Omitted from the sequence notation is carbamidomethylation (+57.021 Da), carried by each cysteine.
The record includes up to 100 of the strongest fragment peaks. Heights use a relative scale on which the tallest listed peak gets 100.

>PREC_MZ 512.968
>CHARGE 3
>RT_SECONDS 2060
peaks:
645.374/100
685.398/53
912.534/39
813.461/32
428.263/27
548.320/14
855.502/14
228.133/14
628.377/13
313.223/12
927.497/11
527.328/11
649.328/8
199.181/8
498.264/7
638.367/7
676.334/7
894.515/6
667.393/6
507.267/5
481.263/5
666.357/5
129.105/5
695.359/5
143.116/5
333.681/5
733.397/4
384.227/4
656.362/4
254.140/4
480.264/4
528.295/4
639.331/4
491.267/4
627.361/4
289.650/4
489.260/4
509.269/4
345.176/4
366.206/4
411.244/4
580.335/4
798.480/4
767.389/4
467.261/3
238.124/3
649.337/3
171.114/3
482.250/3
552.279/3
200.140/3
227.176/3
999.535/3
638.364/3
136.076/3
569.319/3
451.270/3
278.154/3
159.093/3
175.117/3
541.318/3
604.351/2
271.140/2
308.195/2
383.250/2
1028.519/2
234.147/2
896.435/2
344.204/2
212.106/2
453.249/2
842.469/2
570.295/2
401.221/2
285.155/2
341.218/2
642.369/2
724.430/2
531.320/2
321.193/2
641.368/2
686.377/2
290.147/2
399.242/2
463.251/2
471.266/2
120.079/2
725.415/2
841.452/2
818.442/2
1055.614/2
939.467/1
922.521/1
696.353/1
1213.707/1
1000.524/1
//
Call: LLPSAKNPAPPLYR
P(correct): 0.99
Mods: none | Theoretical neutral mass: 1535.8824 Da | Intensity explained: 33% | Cleavages seen: 9 of 13 | Measured neutral mass: 1535.882 Da | Residues the ladder does not order: P3-A5, L12-Y13
Explained peaks:
- 175.117: y(1)
- 451.270: y(3)
- 548.320: y(4)
- 645.374: y(5)
- 813.461: y(7)
- 927.497: y(8)
- 1055.614: y(9)
- 528.295: y(9)++
- 227.176: b(2)
- 724.430: b(7)
- 411.244: b(8)++
- 199.181: a(2)
- 308.195: int(PPL)
- 384.227: int(PSAK)
- 498.264: int(PSAKN)
- 136.076: immonium Y

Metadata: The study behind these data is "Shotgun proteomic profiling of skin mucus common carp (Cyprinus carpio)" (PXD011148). The sample was taken from Cyprinus carpio. The study examines how common carp skin mucus proteins change after exposure to the ciliate parasite Ichthyophthirius multifiliis. Fish were exposed by cohabitation with naturally infected gourami, and their skin mucus was sampled at 1 and 9 days post-exposure, alongside non-exposed controls (3 fish per group). Sample details: material: skin mucus; treatment: Ichthyophthirius multifiliis exposure by cohabitation; time: 9 days post-exposure; group: exposed 9 days. Proteolysis: trypsin. The mass spectrometer used for acquisition was TripleTOF 5600.